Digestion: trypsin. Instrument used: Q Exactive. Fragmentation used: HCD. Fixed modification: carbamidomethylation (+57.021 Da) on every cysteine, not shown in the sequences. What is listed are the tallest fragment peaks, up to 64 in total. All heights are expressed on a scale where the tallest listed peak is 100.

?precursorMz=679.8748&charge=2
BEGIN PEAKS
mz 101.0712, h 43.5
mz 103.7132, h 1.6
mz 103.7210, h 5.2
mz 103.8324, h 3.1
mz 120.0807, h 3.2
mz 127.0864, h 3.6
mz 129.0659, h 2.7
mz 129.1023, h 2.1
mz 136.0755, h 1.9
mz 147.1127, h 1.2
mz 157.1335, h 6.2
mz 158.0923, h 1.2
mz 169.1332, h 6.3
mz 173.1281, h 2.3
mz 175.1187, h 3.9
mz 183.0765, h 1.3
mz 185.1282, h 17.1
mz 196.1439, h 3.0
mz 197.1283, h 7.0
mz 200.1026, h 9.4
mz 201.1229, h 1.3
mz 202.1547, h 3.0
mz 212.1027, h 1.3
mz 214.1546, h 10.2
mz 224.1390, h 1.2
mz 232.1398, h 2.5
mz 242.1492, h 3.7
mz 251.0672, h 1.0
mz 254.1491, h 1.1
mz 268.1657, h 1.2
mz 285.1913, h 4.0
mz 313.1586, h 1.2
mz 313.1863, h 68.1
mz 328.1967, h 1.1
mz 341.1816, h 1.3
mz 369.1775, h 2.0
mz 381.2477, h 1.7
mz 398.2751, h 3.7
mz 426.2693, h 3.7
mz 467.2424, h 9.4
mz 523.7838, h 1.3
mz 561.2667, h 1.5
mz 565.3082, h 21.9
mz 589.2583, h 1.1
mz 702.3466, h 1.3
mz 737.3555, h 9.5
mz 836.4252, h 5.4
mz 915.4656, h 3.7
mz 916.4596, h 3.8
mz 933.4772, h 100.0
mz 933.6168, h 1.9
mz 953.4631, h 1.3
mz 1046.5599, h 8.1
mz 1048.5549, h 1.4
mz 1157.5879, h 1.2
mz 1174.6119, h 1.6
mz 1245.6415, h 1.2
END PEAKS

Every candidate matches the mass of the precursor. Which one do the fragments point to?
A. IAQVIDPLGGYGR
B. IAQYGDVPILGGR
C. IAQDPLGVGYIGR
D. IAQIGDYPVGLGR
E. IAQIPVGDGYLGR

Answer: E (IAQIPVGDGYLGR). A count of matched b and y ions gives 8 for A, 8 for B, 9 for C, 11 for D and 14 for E.

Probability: 0.99
Assigned peaks: 175.1187 = y1 +R, 232.1398 = y2 +G, 565.3082 = y5 +GYL, 737.3555 = y7 +GD, 369.1775 = y7²⁺, 836.4252 = y8 +V, 933.4772 = y9 +P, 467.2424 = y9²⁺, 1046.5599 = y10 +I, 523.7838 = y10²⁺, 1174.6119 = y11 +Q, 185.1282 = b2 +IA, 313.1863 = b3 +Q, 426.2693 = b4 +I, 158.0923 = y1-NH3, 328.1967 = y3-NH3, 915.4656 = y9-H2O, 1157.5879 = y11-NH3, 157.1335 = a2, 285.1913 = a3, 398.2751 = a4, 169.1332 = int. PV-CO, 197.1283 = int. PV, 200.1026 = int. AQ, 214.1546 = int. QI-CO, 242.1492 = int. QI, 254.1491 = int. PVG, 589.2583 = int. PVGDGY, 101.0712 = Imm-Q, 136.0755 = Imm-Y